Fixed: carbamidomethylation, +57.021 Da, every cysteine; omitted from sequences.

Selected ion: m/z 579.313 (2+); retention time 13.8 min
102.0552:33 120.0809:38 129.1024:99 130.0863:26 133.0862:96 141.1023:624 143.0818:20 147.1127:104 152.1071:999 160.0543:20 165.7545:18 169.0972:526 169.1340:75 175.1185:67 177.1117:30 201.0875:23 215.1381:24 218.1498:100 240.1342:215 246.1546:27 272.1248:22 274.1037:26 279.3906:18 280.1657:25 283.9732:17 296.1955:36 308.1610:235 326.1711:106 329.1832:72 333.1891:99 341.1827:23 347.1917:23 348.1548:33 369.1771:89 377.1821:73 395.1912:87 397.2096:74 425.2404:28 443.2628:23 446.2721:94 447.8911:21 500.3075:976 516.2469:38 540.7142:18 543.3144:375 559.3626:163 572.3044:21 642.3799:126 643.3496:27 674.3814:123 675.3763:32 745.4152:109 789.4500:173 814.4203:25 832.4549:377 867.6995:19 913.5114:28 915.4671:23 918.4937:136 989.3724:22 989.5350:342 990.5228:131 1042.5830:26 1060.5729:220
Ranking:
* EK(cr)SADIISAR [99%]
PTMs: crotonylation on K2
Elemental formula: C49H84N14O18
Intensity explained: 20%
Bonds covered: 8 of 9
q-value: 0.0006
Protein: Periplasmic chaperone PpiD (ppiD, P0ADY1)
Organism: Escherichia coli
Order taken from the database: E1-K2
Assignments:
ion	m/z
a1	102.0552
y1	175.1185
y2	246.1546
int. SAD	274.1037
b2-18	308.1610
b2	326.1711
y6-17(2+)	329.1832
y3	333.1891
b3-18	395.1912
y4	446.2721
y5	559.3626
y6	674.3814
y7	745.4152
y8	832.4549

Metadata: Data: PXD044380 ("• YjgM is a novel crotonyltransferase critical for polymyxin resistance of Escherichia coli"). Taxonomy: Escherichia coli. The study asks whether lysine crotonylation occurs in Escherichia coli and how the crotonyltransferase YjgM affects polymyxin resistance through crotonylation of PmrA. Crotonylated peptides were enriched from whole-cell protein digests and analysed by LC-MS/MS. Only one wild-type run is deposited here. Sample details: material: whole-cell protein; genotype: wild type; extract: crotonyl-lysine peptide enrichment. Cleavage enzyme: trypsin. For these measurements the instrument was Q Exactive and fragmentation was done by HCD.